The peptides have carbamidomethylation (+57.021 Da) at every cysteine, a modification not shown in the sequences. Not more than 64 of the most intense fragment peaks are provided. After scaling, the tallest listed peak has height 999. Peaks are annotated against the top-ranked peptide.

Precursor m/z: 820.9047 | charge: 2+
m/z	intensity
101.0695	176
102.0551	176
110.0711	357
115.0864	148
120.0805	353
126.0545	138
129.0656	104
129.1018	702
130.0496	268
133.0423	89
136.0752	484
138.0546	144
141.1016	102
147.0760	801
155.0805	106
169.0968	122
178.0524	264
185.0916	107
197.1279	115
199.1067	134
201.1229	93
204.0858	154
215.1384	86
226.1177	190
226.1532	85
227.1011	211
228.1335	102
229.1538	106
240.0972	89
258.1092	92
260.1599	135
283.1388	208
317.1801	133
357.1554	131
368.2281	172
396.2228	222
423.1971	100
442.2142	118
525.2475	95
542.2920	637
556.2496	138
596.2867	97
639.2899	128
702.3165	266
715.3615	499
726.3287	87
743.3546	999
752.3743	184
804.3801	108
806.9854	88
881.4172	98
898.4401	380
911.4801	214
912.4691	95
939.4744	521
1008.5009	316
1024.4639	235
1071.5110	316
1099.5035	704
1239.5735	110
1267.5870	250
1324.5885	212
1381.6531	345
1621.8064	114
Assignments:
| m/z | ion |
|---|---|
| 101.0695 | Q immonium |
| 120.0805 | F immonium |
| 129.0656 | y1-18 |
| 130.0496 | y1-17 |
| 133.0423 | C(cam) immonium |
| 141.1016 | PA-28 internal |
| 147.0760 | y1 |
| 155.0805 | GP internal |
| 169.0968 | PA internal |
| 197.1279 | PV internal |
| 226.1177 | PAG internal |
| 228.1335 | GGI internal |
| 260.1599 | y2 |
| 283.1388 | PAGG internal |
| 317.1801 | y3 |
| 357.1554 | PVC internal |
| 396.2228 | PAGGI internal |
| 442.2142 | b5 |
| 525.2475 | PVCPA internal |
| 542.2920 | y6 |
| 596.2867 | b7 |
| 702.3165 | y7 |
| 715.3615 | a8 |
| 726.3287 | b8-17 |
| 743.3546 | b8 |
| 881.4172 | y9-17 |
| 898.4401 | y9 |
| 911.4801 | a10 |
| 939.4744 | b10 |
| 1071.5110 | a11 |
| 1099.5035 | b11 |
| 1239.5735 | y13-17 |
| 1267.5870 | b13 |
| 1381.6531 | b15 |
Best candidate: NGRGGPGFPVCPAGGIQ
Assignment confidence: 99%
Modifications: only the fixed ones
Monoisotopic mass: 1639.7889 Da
Precursor error: +3.6 ppm
Bond coverage: 9 of 16
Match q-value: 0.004
From protein: Keratin, type II cytoskeletal 4 (Krt4, P07744)
Residues: 103-119
Neutral mass: 1639.795 Da

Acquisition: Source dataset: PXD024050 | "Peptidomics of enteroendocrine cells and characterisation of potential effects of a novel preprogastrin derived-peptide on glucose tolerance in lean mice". The sample was prepared from Mus musculus. No protease was added before measurement. Acquisition was done on Q Exactive.